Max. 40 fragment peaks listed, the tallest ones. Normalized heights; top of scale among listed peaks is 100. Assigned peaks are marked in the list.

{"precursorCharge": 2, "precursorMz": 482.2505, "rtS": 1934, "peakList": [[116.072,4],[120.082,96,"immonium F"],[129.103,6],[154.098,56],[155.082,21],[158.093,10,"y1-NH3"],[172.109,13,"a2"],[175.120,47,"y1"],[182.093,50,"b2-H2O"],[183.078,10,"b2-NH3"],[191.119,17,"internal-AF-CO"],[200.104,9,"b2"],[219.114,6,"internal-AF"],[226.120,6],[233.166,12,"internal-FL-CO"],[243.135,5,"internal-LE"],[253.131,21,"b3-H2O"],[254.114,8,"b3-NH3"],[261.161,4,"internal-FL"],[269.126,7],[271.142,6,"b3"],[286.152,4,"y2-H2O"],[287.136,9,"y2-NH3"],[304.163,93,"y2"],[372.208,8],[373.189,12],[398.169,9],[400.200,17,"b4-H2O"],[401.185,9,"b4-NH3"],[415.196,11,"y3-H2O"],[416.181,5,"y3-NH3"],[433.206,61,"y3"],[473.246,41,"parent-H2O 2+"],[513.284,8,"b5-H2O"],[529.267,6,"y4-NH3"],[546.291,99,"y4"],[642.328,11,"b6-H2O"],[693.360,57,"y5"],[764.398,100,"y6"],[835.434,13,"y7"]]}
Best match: QAAFLEER
Chance of being right: 0.99
Precursor error: +4.5 ppm
Matched intensity: 87%
Organism: Homo sapiens
Neutral mass: 962.486 Da
Residues whose order the peaks leave open: none

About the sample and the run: This one is from Homo sapiens. The fragments were produced by HCD.